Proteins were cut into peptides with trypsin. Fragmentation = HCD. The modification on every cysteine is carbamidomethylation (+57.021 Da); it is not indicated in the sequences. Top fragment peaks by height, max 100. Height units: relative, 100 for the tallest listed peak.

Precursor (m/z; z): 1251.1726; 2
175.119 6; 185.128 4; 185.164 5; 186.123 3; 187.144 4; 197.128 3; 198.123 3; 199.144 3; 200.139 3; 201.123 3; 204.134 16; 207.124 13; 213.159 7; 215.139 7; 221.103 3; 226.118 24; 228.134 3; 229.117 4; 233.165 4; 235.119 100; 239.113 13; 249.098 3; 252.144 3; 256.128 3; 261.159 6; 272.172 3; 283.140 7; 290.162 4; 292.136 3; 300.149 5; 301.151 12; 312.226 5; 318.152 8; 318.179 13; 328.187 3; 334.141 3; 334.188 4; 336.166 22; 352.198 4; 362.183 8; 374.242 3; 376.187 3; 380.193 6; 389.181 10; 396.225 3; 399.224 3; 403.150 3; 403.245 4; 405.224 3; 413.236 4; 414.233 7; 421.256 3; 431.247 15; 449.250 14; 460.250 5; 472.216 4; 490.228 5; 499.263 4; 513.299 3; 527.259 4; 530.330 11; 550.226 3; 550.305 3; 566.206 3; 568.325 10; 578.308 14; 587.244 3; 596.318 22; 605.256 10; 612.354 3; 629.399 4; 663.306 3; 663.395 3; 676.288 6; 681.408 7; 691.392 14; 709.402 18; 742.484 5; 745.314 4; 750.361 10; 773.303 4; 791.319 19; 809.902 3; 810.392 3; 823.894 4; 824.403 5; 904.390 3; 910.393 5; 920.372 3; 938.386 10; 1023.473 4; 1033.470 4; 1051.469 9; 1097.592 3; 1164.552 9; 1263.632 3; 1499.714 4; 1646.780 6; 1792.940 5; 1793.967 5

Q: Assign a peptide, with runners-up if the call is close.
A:
- PHTLFLPQYTDADFILVVLNGK (99%)

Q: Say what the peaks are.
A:
185.164 LV-28 internal
186.123 y2-18
187.144 TL-28 internal
197.128 TL-18 internal
198.123 PQ-28 internal
199.144 VV internal
200.139 LN-28 internal
204.134 y2
207.124 a2
213.159 LV internal
215.139 TL internal
221.103 HT-18 internal
226.118 PQ internal
228.134 LN internal
233.165 LF-28 internal
235.119 b2
239.113 HT internal
261.159 LF internal
301.151 y3-17
312.226 LVV internal
318.152 b3-18
318.179 y3
334.141 ADF internal
334.188 HTL-18 internal
336.166 b3
352.198 HTL internal
374.242 LFL internal
376.187 DFI internal
389.181 PQY internal
414.233 y4-17
421.256 a4
449.250 b4
490.228 PQYT internal
499.263 HTLF internal
513.299 y5-17
530.330 y5
568.325 a5
578.308 b5-18
596.318 b5
605.256 PQYTD internal
629.399 y6
676.288 PQYTDA internal
681.408 a6
691.392 b6-18
709.402 b6
742.484 y7
750.361 b13(2+)
823.894 b14(2+)
824.403 b14(2+) isotope
1499.714 b13
1646.780 b14
1792.940 y16

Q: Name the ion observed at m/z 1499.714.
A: The ion observed at m/z 1499.714 is b13. It represents the first 13 residues (PHTLFLPQYTDAD), charge 1+.

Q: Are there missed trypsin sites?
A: No site was missed.

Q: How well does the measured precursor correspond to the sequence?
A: A theoretical m/z of 1251.1756 puts the error at -2.4 ppm.